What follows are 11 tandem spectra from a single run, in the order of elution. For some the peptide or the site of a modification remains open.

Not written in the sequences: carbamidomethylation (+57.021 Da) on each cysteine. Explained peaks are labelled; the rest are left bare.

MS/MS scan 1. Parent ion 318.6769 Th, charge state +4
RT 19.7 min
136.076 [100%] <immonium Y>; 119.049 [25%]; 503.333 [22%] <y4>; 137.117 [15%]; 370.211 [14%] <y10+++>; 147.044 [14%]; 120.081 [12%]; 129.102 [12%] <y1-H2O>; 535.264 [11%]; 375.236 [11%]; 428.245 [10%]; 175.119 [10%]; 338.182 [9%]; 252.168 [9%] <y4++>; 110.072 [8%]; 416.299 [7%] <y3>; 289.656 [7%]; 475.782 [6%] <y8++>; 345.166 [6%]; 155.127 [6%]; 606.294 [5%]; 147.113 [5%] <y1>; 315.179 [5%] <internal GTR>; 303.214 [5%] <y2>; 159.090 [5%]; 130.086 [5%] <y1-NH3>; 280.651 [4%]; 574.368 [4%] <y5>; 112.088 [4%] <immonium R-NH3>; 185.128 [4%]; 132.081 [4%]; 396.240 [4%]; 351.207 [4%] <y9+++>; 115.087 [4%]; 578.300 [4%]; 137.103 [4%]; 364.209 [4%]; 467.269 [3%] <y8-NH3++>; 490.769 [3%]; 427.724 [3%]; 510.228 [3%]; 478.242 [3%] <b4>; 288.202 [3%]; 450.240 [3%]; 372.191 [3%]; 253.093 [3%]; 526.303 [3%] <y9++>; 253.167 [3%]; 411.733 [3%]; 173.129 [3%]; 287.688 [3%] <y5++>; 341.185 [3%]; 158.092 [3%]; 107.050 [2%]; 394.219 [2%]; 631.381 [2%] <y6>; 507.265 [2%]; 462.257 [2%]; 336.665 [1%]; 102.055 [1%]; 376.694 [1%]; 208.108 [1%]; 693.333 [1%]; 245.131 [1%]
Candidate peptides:
  YGTRYGASLRK - 99%
Protein: Large ribosomal subunit protein eL43 (RPL37A, P61513)
Residues: 14-24

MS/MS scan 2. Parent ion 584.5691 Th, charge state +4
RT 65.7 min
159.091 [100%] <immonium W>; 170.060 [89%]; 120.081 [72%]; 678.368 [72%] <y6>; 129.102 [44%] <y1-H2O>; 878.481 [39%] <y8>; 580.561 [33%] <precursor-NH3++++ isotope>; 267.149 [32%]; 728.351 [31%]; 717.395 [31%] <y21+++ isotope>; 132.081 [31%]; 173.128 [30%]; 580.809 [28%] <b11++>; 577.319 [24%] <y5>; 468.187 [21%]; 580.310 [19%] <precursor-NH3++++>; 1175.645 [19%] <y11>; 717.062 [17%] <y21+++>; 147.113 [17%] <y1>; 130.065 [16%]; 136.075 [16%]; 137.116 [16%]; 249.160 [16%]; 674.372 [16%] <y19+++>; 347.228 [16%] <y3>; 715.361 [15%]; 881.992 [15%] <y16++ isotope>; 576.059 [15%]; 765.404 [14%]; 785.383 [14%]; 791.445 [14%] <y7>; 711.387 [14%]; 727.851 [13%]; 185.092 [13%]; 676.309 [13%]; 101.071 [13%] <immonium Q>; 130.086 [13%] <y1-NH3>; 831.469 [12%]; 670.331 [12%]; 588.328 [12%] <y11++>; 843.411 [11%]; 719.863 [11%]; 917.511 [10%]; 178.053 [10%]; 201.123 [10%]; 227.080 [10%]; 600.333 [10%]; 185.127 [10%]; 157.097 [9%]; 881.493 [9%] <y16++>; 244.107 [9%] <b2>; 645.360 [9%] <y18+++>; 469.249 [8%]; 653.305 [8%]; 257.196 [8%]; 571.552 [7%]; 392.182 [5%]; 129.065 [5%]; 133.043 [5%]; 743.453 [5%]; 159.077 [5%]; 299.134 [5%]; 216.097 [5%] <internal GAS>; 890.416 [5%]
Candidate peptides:
  WGASTATTQKKPSISITTESLK - 99%
Protein: Apoptotic chromatin condensation inducer in the nucleus (ACIN1, Q9UKV3)
Residues: 851-872

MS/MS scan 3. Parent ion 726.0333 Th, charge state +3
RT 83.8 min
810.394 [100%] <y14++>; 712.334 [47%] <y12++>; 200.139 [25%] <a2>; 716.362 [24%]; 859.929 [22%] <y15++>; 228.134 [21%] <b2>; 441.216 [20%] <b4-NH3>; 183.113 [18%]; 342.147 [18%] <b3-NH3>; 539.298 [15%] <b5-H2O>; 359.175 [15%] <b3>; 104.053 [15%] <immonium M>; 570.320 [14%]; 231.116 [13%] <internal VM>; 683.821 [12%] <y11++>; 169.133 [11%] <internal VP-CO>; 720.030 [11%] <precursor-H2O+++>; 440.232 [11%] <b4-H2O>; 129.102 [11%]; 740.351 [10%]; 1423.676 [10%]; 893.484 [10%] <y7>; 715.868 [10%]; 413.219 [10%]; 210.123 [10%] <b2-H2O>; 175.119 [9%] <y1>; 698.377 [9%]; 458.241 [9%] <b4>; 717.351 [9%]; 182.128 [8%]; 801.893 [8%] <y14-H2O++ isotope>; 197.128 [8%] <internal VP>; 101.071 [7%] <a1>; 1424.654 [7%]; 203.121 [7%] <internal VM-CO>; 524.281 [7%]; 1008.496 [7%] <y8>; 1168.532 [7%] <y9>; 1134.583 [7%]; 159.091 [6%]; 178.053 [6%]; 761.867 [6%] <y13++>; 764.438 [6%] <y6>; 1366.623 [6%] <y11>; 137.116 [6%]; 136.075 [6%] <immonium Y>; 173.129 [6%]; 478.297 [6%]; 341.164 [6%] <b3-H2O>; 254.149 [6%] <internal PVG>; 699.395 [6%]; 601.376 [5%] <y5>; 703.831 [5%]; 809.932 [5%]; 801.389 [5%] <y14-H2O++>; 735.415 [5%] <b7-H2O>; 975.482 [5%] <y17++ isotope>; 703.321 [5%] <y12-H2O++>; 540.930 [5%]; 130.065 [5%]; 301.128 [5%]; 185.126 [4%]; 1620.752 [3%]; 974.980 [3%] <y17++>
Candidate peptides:
  QVMVVPVGPTCDEYAQKVR - 99%
Protein: Threonine--tRNA ligase 1, cytoplasmic (TARS1, P26639)
Residues: 620-638

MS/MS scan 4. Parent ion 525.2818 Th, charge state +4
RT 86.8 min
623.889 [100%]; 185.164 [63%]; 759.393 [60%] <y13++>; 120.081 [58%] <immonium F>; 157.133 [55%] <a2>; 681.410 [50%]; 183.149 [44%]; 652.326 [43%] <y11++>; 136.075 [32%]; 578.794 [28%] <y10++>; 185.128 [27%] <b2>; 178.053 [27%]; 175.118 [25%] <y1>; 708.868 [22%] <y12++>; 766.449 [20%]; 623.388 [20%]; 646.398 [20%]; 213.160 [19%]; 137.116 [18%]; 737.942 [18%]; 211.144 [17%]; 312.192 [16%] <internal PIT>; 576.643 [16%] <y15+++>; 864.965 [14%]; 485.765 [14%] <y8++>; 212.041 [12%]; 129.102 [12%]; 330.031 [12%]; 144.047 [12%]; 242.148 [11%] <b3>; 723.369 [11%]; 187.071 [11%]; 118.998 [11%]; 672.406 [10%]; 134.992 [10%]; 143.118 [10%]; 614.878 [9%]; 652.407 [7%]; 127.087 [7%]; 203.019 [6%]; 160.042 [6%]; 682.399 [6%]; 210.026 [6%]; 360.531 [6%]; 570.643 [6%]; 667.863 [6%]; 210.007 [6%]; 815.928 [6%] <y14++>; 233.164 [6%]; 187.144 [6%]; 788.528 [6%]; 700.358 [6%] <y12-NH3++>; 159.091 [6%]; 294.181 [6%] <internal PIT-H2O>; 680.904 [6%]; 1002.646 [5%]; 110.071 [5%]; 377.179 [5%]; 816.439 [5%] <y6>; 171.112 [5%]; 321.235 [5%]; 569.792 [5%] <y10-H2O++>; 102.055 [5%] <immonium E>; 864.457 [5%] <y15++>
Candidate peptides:
  ALGEPITLFGEGPAERRER - 99%
Protein: U4/U6 small nuclear ribonucleoprotein Prp4 (PRPF4, O43172)
Residues: 114-132

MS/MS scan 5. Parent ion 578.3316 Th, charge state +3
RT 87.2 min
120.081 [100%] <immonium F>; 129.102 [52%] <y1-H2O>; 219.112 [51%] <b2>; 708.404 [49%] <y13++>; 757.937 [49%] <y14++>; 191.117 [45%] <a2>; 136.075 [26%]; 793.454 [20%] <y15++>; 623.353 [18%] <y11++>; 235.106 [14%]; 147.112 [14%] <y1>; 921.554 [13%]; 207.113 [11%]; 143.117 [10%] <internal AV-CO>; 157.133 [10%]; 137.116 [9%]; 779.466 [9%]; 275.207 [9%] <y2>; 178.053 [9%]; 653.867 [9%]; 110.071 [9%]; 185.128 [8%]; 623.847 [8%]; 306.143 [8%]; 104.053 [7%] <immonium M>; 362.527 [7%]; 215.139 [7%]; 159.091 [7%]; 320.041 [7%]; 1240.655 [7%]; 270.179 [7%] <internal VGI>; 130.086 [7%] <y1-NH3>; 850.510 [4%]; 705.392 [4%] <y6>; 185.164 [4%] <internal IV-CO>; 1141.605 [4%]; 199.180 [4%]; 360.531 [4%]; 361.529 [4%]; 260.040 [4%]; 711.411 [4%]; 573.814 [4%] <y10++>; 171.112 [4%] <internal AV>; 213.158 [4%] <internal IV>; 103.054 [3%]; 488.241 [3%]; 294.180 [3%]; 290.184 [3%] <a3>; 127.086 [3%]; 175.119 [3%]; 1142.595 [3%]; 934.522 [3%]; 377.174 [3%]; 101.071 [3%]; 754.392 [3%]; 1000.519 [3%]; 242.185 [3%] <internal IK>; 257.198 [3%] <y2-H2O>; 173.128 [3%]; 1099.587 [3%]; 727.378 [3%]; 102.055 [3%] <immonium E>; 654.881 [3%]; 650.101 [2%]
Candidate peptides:
  FAVGIVIGRN[Deamidated]GEMIKK - 99%

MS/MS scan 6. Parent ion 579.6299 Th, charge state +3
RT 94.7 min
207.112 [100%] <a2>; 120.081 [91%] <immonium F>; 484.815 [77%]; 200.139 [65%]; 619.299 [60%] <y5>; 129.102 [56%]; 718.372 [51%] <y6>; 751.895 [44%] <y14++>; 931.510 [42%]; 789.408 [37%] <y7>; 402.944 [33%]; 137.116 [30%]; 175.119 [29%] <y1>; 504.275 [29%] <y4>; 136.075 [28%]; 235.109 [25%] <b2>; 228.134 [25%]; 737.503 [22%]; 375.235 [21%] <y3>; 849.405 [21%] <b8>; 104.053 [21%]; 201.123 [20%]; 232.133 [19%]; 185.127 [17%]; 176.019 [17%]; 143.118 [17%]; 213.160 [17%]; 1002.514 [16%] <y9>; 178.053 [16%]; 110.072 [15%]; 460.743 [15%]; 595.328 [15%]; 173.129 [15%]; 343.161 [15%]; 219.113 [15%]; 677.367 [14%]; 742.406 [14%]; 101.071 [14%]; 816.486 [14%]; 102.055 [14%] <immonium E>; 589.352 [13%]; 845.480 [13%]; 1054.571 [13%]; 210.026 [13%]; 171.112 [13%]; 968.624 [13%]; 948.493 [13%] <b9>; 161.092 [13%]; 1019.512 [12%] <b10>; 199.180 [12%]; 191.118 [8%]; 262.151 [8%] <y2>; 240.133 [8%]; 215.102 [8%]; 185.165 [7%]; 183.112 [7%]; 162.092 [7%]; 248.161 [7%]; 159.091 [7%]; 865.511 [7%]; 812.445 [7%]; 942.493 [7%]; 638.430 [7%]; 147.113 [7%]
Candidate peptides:
  SFN[Deamidated]GSLKNVAVDELSR - 95%
Protein: Ribosyldihydronicotinamide dehydrogenase [quinone] (NQO2, P16083)
Residues: 17-32

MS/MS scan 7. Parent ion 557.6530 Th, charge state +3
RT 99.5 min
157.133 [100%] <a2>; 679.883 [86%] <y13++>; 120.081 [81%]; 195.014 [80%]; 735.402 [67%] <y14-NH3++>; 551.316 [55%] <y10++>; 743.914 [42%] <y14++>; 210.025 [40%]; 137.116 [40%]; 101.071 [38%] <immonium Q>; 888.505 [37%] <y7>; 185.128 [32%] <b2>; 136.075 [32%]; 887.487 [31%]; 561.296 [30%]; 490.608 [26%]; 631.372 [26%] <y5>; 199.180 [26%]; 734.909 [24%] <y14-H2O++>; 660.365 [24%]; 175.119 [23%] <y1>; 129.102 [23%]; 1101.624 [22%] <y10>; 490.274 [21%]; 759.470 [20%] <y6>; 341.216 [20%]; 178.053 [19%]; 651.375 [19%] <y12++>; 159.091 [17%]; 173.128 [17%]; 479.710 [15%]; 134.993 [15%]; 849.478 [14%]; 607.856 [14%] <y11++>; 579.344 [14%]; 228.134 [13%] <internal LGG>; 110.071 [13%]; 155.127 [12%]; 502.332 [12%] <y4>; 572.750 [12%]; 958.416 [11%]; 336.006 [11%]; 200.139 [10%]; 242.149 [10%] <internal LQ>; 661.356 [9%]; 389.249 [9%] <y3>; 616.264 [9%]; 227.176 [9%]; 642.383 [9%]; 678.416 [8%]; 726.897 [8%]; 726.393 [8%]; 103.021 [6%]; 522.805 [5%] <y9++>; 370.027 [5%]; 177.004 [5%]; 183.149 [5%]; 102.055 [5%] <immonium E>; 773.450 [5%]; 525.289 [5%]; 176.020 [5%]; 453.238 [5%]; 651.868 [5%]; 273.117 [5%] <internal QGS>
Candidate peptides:
  ALQGSLGGVEKELTLR - 99%
Protein: E3 ubiquitin-protein ligase BRE1B (RNF40, O75150)
Residues: 837-852

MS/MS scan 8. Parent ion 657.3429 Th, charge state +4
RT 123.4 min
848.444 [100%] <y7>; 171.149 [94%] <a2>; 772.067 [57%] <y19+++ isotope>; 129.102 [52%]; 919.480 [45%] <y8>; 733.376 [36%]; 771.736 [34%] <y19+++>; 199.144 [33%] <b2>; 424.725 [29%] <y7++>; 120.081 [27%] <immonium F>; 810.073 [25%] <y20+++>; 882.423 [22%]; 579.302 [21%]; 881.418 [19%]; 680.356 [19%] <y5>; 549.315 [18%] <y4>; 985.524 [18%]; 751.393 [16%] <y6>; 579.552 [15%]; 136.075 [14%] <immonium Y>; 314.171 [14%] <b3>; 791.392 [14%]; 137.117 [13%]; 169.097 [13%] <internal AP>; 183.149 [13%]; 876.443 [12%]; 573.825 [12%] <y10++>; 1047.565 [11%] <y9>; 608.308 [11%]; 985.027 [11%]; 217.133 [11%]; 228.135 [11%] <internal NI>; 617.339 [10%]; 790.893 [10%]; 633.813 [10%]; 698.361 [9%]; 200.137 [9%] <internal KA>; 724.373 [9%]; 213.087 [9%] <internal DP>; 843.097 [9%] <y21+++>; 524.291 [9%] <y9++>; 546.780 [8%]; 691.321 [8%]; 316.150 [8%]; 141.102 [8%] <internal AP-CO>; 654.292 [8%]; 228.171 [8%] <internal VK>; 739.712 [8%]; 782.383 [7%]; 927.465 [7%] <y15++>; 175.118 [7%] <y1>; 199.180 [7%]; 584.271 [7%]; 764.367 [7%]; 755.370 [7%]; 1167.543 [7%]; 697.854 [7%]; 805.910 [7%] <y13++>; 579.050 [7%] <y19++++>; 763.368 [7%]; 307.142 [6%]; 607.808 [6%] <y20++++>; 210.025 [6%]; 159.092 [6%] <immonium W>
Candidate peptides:
  VVDPFSKKDWYDVKAPAMFNIR - 99%
Protein: Small ribosomal subunit protein eS1 (RPS3A, P61247)
Residues: 21-42

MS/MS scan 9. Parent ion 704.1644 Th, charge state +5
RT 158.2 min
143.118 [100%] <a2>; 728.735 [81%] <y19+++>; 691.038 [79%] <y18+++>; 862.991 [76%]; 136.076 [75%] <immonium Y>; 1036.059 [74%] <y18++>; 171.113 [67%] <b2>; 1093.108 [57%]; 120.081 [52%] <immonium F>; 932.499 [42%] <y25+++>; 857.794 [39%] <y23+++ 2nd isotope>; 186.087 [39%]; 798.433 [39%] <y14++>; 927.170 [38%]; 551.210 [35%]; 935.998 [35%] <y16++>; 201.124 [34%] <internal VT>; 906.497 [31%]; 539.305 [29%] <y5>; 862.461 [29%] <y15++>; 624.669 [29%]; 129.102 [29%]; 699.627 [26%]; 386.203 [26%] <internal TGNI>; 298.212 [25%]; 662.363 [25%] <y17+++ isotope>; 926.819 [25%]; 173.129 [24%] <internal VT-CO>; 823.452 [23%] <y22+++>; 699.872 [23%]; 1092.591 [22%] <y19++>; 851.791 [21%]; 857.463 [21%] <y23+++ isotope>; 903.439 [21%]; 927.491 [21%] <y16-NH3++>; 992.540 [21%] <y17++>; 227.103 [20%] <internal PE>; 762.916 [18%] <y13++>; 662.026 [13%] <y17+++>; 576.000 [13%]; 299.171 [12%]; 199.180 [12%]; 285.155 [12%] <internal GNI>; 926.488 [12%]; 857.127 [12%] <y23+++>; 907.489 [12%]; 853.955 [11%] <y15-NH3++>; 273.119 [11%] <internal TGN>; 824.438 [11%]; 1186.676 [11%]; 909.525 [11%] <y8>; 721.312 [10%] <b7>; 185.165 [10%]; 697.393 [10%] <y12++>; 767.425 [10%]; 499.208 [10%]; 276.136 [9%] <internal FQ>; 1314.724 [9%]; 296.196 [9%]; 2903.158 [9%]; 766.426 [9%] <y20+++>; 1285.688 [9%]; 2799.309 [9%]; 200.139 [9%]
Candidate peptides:
  AVTGYNDPETGNIISLFQAMNKELIEKGHGIR as its M+1 isotope - 75%
  AVTGYNDPETGN[Deamidated]IISLFQAMNKELIEKGHGIR - 15%
The 1 Da shift has two readings: isotope or deamidation.
Protein: Desmoplakin (DSP, P15924)
Residues: 2335-2366

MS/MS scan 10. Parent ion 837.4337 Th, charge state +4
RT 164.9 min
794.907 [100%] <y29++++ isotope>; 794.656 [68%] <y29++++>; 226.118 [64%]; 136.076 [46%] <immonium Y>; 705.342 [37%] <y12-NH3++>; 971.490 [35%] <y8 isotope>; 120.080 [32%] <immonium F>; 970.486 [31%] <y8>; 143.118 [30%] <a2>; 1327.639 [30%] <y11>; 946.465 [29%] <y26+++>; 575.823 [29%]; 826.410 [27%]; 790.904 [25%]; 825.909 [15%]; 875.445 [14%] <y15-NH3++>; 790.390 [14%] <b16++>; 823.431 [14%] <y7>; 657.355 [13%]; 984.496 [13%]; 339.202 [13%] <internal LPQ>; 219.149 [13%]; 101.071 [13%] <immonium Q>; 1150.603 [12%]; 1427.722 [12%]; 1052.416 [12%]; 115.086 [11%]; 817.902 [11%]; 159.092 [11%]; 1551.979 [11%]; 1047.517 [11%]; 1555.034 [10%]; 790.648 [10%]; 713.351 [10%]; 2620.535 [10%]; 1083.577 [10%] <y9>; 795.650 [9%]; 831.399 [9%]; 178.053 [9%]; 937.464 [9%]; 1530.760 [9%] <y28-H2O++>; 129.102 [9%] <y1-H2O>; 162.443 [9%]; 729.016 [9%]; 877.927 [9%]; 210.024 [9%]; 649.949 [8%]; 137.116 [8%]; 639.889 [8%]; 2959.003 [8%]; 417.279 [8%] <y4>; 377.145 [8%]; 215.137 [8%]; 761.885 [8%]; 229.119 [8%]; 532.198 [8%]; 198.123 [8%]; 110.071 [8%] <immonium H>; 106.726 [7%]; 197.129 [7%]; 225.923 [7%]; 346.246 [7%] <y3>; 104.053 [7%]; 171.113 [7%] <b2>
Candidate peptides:
  GLPQLGTLGAGNHYAEIQVVDEIFNEYAAKK as its M+1 isotope - 85%
Protein: RNA-splicing ligase RtcB homolog (RTCB, Q9Y3I0)
Residues: 215-245

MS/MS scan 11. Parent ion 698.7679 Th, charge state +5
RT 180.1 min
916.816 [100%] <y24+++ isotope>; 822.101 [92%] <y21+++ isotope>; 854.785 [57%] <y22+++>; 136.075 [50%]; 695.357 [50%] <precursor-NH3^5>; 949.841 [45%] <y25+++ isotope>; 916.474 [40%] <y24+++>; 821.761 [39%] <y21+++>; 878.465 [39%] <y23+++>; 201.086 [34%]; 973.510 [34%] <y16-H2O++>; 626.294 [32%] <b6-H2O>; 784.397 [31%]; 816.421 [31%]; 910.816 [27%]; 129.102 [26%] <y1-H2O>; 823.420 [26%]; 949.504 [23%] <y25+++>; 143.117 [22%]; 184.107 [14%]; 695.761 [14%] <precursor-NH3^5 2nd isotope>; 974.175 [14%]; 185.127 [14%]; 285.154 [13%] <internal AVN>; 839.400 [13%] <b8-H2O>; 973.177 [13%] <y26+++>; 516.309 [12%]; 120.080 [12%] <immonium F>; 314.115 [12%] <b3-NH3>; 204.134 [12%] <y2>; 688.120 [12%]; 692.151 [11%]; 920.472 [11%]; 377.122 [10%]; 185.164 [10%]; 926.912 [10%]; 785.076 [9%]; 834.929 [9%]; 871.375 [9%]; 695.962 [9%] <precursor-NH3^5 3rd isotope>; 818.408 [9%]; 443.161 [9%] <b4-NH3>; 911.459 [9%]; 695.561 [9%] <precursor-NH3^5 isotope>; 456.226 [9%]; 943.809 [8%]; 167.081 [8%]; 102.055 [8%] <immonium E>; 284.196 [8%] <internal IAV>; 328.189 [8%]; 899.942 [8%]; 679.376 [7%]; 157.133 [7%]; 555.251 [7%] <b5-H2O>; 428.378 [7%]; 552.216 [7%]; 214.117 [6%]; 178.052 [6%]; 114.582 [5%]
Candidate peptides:
  QMAEIAVNAVLTVADMERRDVDFELIKVEGK - 60%

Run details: The sample analysed here came from Homo sapiens. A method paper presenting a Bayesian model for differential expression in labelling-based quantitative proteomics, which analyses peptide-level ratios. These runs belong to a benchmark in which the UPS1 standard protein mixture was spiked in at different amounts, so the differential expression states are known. Sample details: material: UPS1 protein standard spike-in; dose: 100 fmol UPS1; method: Q Exactive shotgun LC-MS/MS. The proteins underwent trypsin digestion. Fragmentation was done with HCD.